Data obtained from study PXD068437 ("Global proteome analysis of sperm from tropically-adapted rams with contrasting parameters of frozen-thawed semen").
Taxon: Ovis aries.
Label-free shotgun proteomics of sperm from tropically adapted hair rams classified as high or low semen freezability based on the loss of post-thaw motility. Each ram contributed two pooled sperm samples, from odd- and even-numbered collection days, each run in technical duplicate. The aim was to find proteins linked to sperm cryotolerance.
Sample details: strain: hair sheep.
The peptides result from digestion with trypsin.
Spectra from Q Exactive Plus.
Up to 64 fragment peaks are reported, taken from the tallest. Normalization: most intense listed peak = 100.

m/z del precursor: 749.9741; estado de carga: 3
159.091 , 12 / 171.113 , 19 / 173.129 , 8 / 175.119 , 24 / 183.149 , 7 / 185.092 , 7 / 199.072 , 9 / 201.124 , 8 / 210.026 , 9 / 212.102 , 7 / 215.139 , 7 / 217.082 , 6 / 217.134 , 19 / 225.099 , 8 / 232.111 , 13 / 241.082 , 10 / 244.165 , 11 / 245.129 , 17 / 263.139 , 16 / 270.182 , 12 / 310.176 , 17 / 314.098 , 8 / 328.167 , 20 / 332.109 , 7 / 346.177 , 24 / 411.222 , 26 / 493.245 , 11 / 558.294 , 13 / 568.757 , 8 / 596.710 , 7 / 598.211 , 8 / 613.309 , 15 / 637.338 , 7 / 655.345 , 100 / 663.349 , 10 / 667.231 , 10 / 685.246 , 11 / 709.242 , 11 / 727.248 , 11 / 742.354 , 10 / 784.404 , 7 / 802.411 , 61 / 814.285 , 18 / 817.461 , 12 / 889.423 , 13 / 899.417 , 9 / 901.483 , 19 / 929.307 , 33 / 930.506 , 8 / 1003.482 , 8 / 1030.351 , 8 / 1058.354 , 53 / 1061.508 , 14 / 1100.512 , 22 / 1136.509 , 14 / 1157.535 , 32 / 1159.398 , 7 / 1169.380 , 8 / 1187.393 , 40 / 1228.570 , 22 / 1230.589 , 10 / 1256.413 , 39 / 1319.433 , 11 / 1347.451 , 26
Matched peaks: 310.176: y2, 411.222: y3, 558.294: y4, 655.345: y5, 802.411: y6, 901.483: y7, 1061.508: y8, 332.109: b3, 685.246: b6, 814.285: b7, 929.307: b8, 1058.354: b9, 1187.393: b10, 1347.451: b11, 637.338: y5-H2O, 784.404: y6-H2O, 314.098: b3-H2O, 667.231: b6-H2O, 1169.380: b10-H2O, 1159.398: a10, 1319.433: a11, 199.072: internal-SE-H2O, 217.082: internal-SE, 217.134: internal-FP-CO, 225.099: internal-SH, 245.129: internal-FP, 328.167: internal-PFT-H2O, 346.177: internal-PFT, 493.245: internal-FPFT
Sequence: S(+27.99)SEESHEDEEC(+57.02)VFPFTYK [35%]; else SS(+27.99)EESHEDEEC(+57.02)VFPFTYK [35%]; else (+27.99)-SSEESHEDEEC(+57.02)VFPFTYK [20%]